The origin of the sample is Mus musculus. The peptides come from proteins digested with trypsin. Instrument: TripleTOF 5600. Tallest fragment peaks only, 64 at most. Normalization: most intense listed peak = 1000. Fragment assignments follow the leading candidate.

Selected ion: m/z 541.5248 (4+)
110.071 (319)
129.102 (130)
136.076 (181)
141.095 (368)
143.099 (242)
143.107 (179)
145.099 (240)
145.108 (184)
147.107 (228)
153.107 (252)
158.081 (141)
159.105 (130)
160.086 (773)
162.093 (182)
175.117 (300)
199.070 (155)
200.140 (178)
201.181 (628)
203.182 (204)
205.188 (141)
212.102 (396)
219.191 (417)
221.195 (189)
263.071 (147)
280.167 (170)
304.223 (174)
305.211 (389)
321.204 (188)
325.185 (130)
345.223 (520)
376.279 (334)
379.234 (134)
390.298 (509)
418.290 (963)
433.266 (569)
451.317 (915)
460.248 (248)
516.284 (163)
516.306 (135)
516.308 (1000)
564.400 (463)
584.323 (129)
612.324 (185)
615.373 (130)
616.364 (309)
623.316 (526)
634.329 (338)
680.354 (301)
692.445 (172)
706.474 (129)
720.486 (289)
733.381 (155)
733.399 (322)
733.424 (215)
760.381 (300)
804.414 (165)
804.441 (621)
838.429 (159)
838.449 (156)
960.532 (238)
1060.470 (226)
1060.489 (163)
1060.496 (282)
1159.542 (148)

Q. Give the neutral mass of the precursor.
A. 2162.070 Da, i.e. (m/z − 1.00728) × 4.

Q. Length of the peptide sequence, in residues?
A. 16 amino acid residues.

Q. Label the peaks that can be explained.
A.
* 175.117 = y1
* 345.223 = y3
* 460.248 = y4
* 623.316 = y5
* 760.381 = y6
* 1060.489 = y9
* 1159.542 = y10
* 418.290 = b1
* 680.354 = b3
* 390.298 = a1
* 325.185 = PNI internal
* 110.071 = H immonium
* 136.076 = Y immonium
* 305.211 = whole tag

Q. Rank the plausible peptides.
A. [+304.2054]-IM[+15.9949]DPNIVGNEHYDVAR, 0.99

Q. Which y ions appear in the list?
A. y1, y3, y4, y5, y6, y9 and y10.

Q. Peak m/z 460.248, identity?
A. m/z 460.248 is assigned as y4, that is, the last 4 residues (DVAR), charge 1+.